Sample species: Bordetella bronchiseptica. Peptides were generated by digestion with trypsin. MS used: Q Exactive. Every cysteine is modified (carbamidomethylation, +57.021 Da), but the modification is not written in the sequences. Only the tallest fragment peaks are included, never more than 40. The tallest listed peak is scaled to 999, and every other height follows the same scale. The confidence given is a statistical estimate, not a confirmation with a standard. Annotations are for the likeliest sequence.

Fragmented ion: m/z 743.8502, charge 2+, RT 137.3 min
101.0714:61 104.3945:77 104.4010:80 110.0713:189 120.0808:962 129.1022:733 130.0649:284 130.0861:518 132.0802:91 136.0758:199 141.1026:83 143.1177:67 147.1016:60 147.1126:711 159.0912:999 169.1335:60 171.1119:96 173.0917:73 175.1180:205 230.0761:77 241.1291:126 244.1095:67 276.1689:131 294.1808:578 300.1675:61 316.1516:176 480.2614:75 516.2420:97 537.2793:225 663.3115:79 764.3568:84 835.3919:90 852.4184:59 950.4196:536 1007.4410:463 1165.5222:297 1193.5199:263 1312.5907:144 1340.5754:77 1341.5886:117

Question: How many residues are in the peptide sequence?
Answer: The peptide is 12 residues long.

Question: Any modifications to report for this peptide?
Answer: Negative.

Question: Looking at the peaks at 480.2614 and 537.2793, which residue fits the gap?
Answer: The gap amounts to 57.0179; the matching residue is glycine (G) at residue mass 57.0215.

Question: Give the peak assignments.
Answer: 147.1126 y(1); 294.1808 y(2); 480.2614 y(3); 537.2793 y(4); 516.2420 b(4); 663.3115 b(5); 764.3568 b(6); 835.3919 b(7); 950.4196 b(8); 1007.4410 b(9); 1193.5199 b(10); 129.1022 y(1)-H2O; 130.0861 y(1)-NH3; 276.1689 y(2)-H2O; 241.1291 b(2)-NH3; 1165.5222 a(10); 173.0917 TA internal; 244.1095 GW internal; 120.0808 Imm-F; 159.0912 Imm-W

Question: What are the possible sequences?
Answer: TREEFTADGWFK
Confidence: 0.99

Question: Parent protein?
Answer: Malonyl-CoA synthase (L490_3206, A0ABR4R9R2), residues 372 to 383.

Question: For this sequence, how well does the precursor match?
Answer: The m/z calculates to 743.8517, so the error is -2.0 ppm.

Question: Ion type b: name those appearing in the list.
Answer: b4, b5, b6, b7, b8, b9 and b10.

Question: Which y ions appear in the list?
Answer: y1, y2, y3 and y4.